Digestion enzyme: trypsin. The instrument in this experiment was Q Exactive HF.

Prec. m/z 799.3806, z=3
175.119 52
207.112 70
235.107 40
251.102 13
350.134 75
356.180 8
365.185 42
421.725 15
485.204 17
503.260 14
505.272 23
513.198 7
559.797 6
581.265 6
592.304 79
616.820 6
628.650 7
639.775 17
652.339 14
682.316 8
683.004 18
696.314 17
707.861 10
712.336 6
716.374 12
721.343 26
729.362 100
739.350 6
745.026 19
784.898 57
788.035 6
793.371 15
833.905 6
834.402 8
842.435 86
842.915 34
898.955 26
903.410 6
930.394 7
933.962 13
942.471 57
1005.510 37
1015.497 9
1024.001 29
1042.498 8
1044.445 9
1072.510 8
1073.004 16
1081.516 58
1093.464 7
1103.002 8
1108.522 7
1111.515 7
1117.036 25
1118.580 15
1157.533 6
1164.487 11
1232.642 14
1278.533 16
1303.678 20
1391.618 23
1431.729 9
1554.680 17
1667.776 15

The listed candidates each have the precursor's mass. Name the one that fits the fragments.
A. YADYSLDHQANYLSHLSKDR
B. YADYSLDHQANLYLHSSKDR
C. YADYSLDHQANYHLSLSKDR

B. The b and y ions that match come to 27 for A, 34 for B and 24 for C.

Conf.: 99%
Labelled peaks:
y6 729.36
y5 592.30
b3 350.13
a2 207.11
y18 2+ 1081.52
y16 2+ 942.47
y13 2+ 784.90
y1 175.12
y6 2+ 365.19
b2 235.11
y8 1005.51
y17 2+ 1024.00
y15 2+ 898.96
y18 3+ 721.34
y19 2+ 1117.04
b12 1391.62
y4 505.27
y11 1303.68
y19 3+ 745.03
y17 3+ 683.00
b13 1554.68
a4 485.20
b11 2+ 639.78
b12 2+ 696.31
y18-NH3 2+ 1073.00
b11 1278.53
b14 1667.78
y7 2+ 421.73
y9 1118.58
parent-H2O 3+ 793.37
y10 1232.64
y8 2+ 503.26
y11 2+ 652.34
y16-NH3 2+ 933.96
int YS 251.10
y12 2+ 716.37
b10 1164.49
y12-NH3 2+ 707.86
y12 1431.73
y17-NH3 2+ 1015.50
y6-H2O 2+ 356.18
y14-NH3 2+ M+1 834.40
b19-NH3 2+ 1103.00
y18-H2O 2+ 1072.51
b9 1093.46
b19 2+ 1111.52
y19-NH3 2+ 1108.52
b4 513.20
y14-NH3 2+ 833.91
y10 2+ 616.82
y6-NH3 712.34
y9 2+ 559.80